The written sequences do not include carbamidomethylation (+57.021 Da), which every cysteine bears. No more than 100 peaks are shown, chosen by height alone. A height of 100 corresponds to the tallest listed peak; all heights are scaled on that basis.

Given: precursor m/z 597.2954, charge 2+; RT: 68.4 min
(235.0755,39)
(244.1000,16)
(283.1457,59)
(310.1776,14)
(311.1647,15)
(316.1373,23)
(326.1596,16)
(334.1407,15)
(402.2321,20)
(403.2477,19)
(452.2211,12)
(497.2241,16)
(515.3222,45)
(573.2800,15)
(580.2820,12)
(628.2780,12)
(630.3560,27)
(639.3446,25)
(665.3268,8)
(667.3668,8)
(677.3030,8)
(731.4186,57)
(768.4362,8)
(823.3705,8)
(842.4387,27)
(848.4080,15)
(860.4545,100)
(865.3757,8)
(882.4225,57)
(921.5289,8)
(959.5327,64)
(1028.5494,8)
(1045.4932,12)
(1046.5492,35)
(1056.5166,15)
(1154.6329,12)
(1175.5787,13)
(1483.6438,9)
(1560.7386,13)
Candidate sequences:
1. M(+15.99)SVETDIGGLR, firm
Molecular formula: C48H84N14O19S | Precursor mass error: +0.4 ppm | Intensity explained: 49% | Order not shown by the fragments: I7-R11
Ions assigned:
mz,ion
235.0755,b2
316.1373,b3-H2O
334.1407,b3
515.3222,y5
630.3560,y6
731.4186,y7
842.4387,y8-H2O
860.4545,y8
959.5327,y9
1028.5494,y10-H2O
1046.5492,y10

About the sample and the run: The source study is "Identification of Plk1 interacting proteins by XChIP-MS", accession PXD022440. The sample is from Xenopus laevis. The study asks which chromatin-bound and nuclear proteins interact with Polo-like kinase 1 during unperturbed DNA replication in Xenopus egg extracts. Sperm nuclei replicated in extract for 15 or 60 minutes were cross-linked, their chromatin was sheared, and it was immunoprecipitated with anti-Plk1 or pre-immune control serum before shotgun proteomics. Digestion: trypsin. Spectrometer: TripleTOF 4600.